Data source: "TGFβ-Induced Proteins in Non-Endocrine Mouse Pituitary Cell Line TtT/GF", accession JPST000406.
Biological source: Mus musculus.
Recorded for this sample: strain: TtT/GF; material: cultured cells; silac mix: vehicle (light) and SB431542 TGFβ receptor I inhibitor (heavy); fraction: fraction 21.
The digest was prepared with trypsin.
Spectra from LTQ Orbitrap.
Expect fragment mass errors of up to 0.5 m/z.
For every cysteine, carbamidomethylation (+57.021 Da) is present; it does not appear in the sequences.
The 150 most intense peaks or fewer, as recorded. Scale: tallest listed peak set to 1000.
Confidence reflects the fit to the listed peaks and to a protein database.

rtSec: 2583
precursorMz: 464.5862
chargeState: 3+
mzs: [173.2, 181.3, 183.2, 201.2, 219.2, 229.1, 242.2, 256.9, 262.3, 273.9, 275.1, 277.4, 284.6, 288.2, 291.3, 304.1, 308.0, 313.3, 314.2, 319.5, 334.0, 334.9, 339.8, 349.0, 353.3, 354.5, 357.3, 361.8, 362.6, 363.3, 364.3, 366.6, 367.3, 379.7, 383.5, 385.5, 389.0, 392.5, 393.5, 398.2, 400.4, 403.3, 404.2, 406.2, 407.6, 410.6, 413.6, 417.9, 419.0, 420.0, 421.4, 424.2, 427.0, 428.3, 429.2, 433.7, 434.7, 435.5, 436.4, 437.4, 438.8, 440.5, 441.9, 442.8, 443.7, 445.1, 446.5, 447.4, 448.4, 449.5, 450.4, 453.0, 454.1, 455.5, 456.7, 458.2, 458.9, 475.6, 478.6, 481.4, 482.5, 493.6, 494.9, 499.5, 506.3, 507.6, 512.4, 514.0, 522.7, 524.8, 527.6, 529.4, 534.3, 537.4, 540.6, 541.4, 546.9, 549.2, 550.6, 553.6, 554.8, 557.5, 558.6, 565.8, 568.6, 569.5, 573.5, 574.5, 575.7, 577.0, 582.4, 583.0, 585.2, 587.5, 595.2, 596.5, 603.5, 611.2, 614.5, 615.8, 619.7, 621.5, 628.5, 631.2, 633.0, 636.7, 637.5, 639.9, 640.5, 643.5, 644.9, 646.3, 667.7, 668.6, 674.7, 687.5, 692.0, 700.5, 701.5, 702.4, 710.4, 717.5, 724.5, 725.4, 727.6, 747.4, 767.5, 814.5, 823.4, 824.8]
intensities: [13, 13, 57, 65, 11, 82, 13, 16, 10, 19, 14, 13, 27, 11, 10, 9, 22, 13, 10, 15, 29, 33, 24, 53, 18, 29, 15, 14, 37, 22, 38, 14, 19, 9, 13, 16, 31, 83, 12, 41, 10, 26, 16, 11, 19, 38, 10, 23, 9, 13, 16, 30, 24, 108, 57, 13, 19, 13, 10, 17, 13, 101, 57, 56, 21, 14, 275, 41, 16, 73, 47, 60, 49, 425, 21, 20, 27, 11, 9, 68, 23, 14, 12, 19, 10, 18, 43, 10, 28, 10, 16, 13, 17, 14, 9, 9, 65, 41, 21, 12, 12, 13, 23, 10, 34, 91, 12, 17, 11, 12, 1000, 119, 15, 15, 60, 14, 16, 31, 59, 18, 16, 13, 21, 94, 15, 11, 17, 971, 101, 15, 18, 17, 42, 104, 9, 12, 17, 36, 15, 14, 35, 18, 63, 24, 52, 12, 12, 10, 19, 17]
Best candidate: IDAMHGVVGPYVK(+6)
Estimated probability: 0.98
Error: -0.5 ppm
Explained intensity: 38%
Backbone bonds with an ion: 5 of 12
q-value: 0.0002
From protein: Phosphoglucomutase-1 (Pgm1, Q9D0F9)
Observed mass: 1390.737 Da
Residues whose order the peaks leave open: A3-V7, P10-K13
Peaks accounted for:
201.2  a2
229.1  b2
512.4  y4
569.5  y5
582.4  y11^2
631.2  y12-H2O^2
639.9  y12^2
668.6  y6
724.5  b7
725.4  b7+i